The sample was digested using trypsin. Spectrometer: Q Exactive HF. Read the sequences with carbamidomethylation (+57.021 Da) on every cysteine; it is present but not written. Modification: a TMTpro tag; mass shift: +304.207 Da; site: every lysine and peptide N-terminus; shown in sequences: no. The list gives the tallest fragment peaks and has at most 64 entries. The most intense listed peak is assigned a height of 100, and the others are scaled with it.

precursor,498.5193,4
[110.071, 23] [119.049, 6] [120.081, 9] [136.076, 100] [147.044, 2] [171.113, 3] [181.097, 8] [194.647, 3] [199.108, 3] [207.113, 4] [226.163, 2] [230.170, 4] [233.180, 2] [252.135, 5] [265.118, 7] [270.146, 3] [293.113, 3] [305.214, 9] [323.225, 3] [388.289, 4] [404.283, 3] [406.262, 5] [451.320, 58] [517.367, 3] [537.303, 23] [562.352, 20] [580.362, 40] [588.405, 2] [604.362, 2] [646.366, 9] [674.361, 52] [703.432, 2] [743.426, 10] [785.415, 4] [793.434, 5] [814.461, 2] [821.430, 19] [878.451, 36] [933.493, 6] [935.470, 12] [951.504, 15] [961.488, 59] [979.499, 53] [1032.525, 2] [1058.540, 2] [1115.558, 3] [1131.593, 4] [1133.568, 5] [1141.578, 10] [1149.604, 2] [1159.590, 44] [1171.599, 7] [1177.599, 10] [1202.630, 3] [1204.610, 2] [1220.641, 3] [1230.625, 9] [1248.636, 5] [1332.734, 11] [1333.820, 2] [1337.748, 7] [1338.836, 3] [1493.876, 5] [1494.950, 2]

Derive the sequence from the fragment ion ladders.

Since the precursor at m/z 498.5193 has charge 4+, its neutral mass is 1990.048 Da.

y ions read from the C-terminal end; the starting point is water plus a proton (19.018):
y1 451.320: +432.302 = K(+304.21)
y2 580.362: +129.042 = E
y3 743.426: +163.064 = Y
y4 814.461: +71.035 = A
The whole peptide (MH+) lies 1176.59 above the last y ion, matching a gap of unknown composition

Start at 1.007 (a proton) and follow the b series from the N-terminus:
b1 406.262: +405.255 = T with the terminal +304.21
b2 537.303: +131.041 = M
b3 674.361: +137.058 = H
b4 821.430: +147.069 = F
b5 878.451: +57.021 = G
b6 979.499: +101.048 = T
b8 1177.599: +198.100 = maybe P + T; order not shown
b9 1248.636: +71.037 = A
The last b ion falls 724.41 short of MH+ minus water, which corresponds to a gap of unknown composition

Sequence with mass gaps: TMHFGT[198.100]AYEK.

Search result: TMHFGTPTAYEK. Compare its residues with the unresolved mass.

The gap of 198.100 is PT, calculated 198.100.
The peptide's calculated mass is 1990.048 Da.

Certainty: confident
Explained peaks: 110.071: immonium H, 120.081: immonium F, 136.076: immonium Y, 171.113: int TP-CO, 181.097: int TP-H2O, 199.108: int TP, 226.163: y1++, 252.135: int PTA-H2O, 265.118: int YE-CO, 270.146: int PTA, 293.113: int YE, 305.214: intact tag, 406.262: b1, 451.320: y1, 537.303: b2, 562.352: y2-H2O, 580.362: y2, 646.366: a3, 674.361: b3, 743.426: y3, 793.434: a4, 814.461: y4, 821.430: b4, 878.451: b5, 951.504: a6, 961.488: b6-H2O, 979.499: b6, 1058.540: b7-H2O, 1149.604: a8, 1159.590: b8-H2O, 1177.599: b8, 1220.641: a9, 1230.625: b9-H2O, 1248.636: b9